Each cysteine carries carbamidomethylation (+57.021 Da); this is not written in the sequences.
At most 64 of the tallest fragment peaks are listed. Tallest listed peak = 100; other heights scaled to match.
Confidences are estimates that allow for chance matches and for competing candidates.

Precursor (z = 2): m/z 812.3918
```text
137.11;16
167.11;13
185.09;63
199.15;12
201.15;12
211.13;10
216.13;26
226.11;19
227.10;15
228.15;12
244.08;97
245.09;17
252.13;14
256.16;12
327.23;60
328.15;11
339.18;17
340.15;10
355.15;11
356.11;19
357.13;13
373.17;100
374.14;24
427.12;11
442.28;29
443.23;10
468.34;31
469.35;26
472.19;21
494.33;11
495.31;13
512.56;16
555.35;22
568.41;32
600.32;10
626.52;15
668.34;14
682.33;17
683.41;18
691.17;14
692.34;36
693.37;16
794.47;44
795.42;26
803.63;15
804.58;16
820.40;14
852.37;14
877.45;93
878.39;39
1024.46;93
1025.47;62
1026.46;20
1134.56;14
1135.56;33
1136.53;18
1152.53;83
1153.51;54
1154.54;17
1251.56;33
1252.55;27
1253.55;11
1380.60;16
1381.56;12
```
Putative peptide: NEEVQFGQHLDAAR(+10.01), near certain
Modifications: a heavy SILAC label on R14
Bonds covered: 12 of 13
Precursor neutral mass: 1622.769 Da
Peaks accounted for: 373.17: b3 | 244.08: b2 | 1024.46: y9 | 877.45: y8 | 1152.53: y10 | 185.09: y1 | 1025.47: y9 isotope | 327.23: y3 | 1153.51: y10 isotope | 878.39: y8 isotope | 692.34: y6 | 1135.56: y10-NH3 | 1251.56: y11 | 442.28: y4 | 1252.55: y11 isotope | 216.13: a2 | 374.14: b3 isotope | 555.35: y5 | 472.19: b4 | 356.11: b3-NH3 | 226.11: b2-H2O | 1136.53: y10-NH3 isotope | 693.37: y6 isotope | 1380.60: y12 | 803.63: precursor-H2O++ | 626.52: y11++ | 820.40: y7 | 1134.56: y10-H2O | 167.11: y1-H2O | 1381.56: y12 isotope | 256.16: y2 | 355.15: b3-H2O | 600.32: b5 | 443.23: y4 isotope

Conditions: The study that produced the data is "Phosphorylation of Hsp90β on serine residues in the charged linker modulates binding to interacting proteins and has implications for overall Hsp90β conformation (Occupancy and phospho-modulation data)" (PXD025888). Organism(s): Homo sapiens. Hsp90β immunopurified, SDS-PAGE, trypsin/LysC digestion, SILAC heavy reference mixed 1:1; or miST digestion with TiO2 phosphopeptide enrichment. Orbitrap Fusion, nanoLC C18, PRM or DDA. The measurements were made on Orbitrap Fusion. The fragment scans are low resolution (about ±0.5 m/z).